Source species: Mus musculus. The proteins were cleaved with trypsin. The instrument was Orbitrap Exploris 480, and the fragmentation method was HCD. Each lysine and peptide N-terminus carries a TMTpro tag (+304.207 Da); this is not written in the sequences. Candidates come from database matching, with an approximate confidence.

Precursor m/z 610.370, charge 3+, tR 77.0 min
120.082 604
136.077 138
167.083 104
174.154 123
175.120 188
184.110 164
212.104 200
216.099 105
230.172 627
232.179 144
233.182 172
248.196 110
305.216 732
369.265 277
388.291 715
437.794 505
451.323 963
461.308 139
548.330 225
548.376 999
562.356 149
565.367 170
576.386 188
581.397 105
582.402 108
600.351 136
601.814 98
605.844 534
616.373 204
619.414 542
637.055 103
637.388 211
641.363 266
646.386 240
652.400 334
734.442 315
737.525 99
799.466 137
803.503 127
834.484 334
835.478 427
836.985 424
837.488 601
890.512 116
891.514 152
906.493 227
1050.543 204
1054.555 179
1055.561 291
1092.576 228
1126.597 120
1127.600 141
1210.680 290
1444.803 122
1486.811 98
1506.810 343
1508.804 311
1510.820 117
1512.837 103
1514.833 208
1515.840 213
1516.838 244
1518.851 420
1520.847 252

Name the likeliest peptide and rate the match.
KWGDDAPK
Estimated probability: 99%
Close rivals: -

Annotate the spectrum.
451.323 y1
548.376 y2
619.414 y3
734.442 y4
906.493 y6
1092.576 y7
737.525 b1
369.265 b1++
548.330 b4++
1210.680 b5
605.844 b5++
641.363 b6++
305.216 cleaved tag

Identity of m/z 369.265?
The ion b1++ accounts for m/z 369.265: the first residue (K), charge 2+.